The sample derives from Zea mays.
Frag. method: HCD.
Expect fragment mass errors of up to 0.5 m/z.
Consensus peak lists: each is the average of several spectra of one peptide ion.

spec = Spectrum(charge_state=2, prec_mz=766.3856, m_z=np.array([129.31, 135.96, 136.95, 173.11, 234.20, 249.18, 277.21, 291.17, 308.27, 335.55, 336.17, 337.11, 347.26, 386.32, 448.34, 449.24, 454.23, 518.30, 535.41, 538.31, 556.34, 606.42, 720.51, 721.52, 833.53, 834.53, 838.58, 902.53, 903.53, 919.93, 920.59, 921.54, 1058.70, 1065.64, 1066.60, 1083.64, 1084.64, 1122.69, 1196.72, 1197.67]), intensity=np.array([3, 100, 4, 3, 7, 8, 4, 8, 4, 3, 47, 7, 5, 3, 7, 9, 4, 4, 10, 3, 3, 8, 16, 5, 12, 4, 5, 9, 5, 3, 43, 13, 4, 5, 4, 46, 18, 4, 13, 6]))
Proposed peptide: DGYLYSLNASTLSK
ID confidence: 99%
Modifications: none
Intensity explained: 81%
Backbone bonds with an ion: 11 of 13
Peak identities:
* 135.96 = imm Y
* 336.17 = b3
* 1083.64 = y10
* 920.59 = y9
* 720.51 = y7
* 1196.72 = y11
* 921.54 = y9 M+1
* 833.53 = y8
* 535.41 = y5
* 449.24 = b4
* 902.53 = y9-H2O
* 606.42 = y6
* 448.34 = y4
* 234.20 = y2
* 1197.67 = y11 M+1
* 721.52 = y7 M+1
* 1065.64 = y10-H2O
* 347.26 = y3
* 834.53 = y8 M+1
* 308.27 = a3
* 518.30 = y5-NH3
* 129.31 = y1-H2O
* 173.11 = b2